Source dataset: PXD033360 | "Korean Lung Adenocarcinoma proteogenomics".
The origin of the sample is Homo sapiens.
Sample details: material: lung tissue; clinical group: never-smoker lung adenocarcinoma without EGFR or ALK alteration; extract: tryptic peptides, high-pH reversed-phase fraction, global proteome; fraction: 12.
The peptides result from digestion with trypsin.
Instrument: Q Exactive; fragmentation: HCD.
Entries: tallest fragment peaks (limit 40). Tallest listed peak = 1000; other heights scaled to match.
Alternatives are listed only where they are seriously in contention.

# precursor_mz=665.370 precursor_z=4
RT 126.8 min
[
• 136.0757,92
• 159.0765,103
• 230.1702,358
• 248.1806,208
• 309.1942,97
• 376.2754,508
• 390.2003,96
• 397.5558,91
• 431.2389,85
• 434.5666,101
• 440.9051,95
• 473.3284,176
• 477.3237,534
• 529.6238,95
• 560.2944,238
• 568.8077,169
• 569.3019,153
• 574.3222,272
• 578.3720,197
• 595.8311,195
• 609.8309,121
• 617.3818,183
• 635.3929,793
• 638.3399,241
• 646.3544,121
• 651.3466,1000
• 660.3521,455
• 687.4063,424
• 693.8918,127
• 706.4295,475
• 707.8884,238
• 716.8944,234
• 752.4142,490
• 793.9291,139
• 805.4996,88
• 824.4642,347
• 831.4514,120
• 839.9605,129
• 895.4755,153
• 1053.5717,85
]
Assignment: (tmt)-C(cam)LAIHPDM(ox)VTIATGQVAGTTK(tmt) (confidence 80%); (tmt)-C(cam)LAIHP(ox)DMVTIATGQVAGTTK(tmt) (confidence 10%)
Same sequence; the site is what is uncertain.
Protein match: Echinoderm microtubule-associated protein-like 2 (EML2, O95834)
Position in protein: 110-130
Protein's organism: Homo sapiens
Peaks accounted for for the first candidate: {"internal TG": 159.0765, "cleaved tag": 230.1702, "y(4)-H2O++": 309.1942, "y(1)": 376.2754, "b(1)": 390.2003, "y(2)": 477.3237, "b(3)": 574.3222, "y(3)": 578.3720, "y(4)-H2O": 617.3818, "y(4)": 635.3929, "b(4)": 687.4063, "y(5)": 706.4295, "y(6)": 805.4996, "b(5)": 824.4642}